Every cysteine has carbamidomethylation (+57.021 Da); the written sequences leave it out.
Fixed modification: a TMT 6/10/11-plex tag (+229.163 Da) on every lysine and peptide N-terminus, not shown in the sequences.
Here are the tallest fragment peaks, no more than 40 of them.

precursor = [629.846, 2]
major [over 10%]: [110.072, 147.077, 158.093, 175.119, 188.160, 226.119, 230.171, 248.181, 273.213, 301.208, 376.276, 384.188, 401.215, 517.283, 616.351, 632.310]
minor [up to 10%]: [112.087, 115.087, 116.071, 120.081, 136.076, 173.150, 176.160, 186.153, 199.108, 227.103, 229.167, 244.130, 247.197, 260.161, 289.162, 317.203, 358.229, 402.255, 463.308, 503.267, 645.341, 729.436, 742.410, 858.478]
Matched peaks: 230.171 intact tag, 175.119 y(1), 517.283 b(3), 401.215 y(3), 301.208 b(1), 616.351 b(4), 273.213 a(1), 384.188 y(3)-NH3, 158.093 y(1)-NH3, 742.410 y(6), 729.436 b(5), 402.255 b(2), 858.478 b(6), 112.087 imm. R-NH3
Peptide: ATDVLEPER (confidence 0.99)
Chemical formula: C51[13C]4H92N13[15N]O19; Calculated monoisotopic mass: 1257.6768 Da; Backbone bonds with an ion: 7 of 8; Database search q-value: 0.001; Protein: Blue (type 1) copper domain-containing protein (EMIHUDRAFT_463630, R1EBM1); Position in protein: 932-940; Protein's organism: Emiliania huxleyi; Measured neutral mass: 1257.677 Da

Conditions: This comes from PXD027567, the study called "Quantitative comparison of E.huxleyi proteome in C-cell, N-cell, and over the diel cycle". Taxon: Emiliania huxleyi. Cells sonicated in SDS buffer, FASP/on-filter tryptic digest, TMT labelling, C18 desalting; nanoLC (EASY-nLC 1000, C18, 4 h gradient) on Q Exactive HF. Proteins were digested with trypsin. MS2 spectra: HCD, acquired on Q Exactive HF.